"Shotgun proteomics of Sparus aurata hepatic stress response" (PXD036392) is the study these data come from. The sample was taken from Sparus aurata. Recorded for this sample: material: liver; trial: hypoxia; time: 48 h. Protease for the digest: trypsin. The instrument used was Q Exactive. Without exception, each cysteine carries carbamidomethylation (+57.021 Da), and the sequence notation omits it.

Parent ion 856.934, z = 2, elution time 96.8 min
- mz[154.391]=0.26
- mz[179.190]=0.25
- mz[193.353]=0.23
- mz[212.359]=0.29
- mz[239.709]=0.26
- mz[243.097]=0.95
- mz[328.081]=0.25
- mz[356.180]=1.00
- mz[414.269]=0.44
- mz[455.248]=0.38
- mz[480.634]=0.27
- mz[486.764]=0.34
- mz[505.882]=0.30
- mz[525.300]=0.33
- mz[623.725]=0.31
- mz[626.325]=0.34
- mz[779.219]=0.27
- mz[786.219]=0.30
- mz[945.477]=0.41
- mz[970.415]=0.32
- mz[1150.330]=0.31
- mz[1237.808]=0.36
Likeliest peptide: (ac)-AELVQGQASMNQPGLK
P(correct): 0.90
Theoretical neutral mass: 1711.8563 Da
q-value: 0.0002
Source protein: Far upstream element-binding protein 3-like (LOC115581238, A0A671TP45)
Protein positions: 3-18
Organism: Sparus aurata
Precursor neutral mass: 1711.853 Da
What each peak is:
356.180 b3
243.097 b2
414.269 y4
945.477 y9
455.248 b4
525.300 y5-NH3